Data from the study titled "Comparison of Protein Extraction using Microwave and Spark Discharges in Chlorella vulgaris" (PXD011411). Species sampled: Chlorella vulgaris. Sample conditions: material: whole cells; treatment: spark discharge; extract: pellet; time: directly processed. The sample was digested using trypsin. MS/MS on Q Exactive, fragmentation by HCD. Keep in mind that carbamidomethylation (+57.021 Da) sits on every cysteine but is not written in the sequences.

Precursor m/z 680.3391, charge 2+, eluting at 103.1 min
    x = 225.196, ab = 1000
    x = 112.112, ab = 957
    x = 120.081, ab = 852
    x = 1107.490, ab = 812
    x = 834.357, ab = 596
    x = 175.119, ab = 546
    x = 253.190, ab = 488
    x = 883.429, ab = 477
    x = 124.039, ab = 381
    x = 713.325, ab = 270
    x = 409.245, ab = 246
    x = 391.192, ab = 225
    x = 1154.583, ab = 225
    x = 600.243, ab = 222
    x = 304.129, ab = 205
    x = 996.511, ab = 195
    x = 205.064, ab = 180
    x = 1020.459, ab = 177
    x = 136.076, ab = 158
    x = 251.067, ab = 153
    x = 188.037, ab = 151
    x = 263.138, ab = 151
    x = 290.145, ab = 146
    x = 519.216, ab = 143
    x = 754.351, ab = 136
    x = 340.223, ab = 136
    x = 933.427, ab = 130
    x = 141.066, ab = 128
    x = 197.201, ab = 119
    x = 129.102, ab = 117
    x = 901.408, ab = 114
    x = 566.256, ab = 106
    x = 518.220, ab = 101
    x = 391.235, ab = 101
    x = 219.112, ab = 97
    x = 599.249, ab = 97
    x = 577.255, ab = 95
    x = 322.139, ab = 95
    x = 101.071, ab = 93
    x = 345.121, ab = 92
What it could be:
1) [+26.0157]-ILSSVGAEADSER (80%)
Explained peaks: [(112.11, "a1+"), (175.12, "y1+"), (225.20, "a2+"), (253.19, "b2+"), (340.22, "b3+"), (391.19, "y3+"), (409.25, "b4-H2O+"), (577.26, "y5+"), (834.36, "y8+"), (933.43, "y9+"), (1020.46, "y10+"), (1107.49, "y11+")]